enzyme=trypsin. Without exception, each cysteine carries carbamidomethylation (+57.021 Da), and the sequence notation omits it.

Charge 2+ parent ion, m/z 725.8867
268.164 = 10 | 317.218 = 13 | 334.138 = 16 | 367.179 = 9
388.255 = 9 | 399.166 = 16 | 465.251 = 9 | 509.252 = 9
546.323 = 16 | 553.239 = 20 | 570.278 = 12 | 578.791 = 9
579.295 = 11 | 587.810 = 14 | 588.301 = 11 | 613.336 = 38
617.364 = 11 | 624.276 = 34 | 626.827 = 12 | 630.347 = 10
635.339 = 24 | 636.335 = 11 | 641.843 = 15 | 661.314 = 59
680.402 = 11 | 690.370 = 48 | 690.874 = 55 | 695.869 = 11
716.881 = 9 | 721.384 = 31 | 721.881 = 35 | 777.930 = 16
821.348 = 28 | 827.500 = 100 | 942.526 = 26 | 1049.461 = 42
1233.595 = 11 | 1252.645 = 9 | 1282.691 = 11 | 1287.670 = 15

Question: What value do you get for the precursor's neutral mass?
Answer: First m/z − 1.00728, then × 2: 1449.759 Da.

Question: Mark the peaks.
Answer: y3 at 317.218, y4 at 388.255, internal PWD at 399.166, b5 at 509.252, y6 at 546.323, internal PGPWD at 553.239, y12^2 at 613.336, y7 at 617.364, b6 at 624.276, y13^2 at 641.843, y14^2 at 690.370, y14^2 iso1 at 690.874, parent-H2O^2 at 716.881, y9 at 827.500, y10 at 942.526, y13 at 1282.691

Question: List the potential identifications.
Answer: APGPWDPLASAAGLK [99%]

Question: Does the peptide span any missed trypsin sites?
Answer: Missed cleavages: none.